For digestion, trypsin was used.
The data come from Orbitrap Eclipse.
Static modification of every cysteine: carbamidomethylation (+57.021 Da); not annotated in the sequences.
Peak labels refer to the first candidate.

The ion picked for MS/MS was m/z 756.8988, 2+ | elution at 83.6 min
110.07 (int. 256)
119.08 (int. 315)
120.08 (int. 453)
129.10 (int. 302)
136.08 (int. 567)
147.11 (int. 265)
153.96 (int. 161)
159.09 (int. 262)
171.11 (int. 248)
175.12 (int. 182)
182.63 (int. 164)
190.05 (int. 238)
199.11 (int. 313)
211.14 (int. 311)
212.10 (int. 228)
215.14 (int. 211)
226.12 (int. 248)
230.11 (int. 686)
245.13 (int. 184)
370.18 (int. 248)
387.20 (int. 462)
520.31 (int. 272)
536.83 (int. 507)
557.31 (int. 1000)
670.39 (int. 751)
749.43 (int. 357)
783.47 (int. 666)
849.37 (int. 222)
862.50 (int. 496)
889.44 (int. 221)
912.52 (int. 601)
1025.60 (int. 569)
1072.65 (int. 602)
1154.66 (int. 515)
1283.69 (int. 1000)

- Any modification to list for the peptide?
  Negative.

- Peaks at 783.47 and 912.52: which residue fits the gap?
  The match is glutamate (E): gap 129.05, residue mass 129.04.

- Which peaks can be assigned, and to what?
  387.20 y3; 557.31 y5; 670.39 y6; 783.47 y7; 912.52 y8; 1025.60 y9; 1154.66 y10; 1283.69 y11; 230.11 b2; 370.18 y3-NH3; 212.10 b2-H2O; 171.11 LG internal; 211.14 LP internal

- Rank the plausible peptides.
  TQEELELLGLPRD [99%]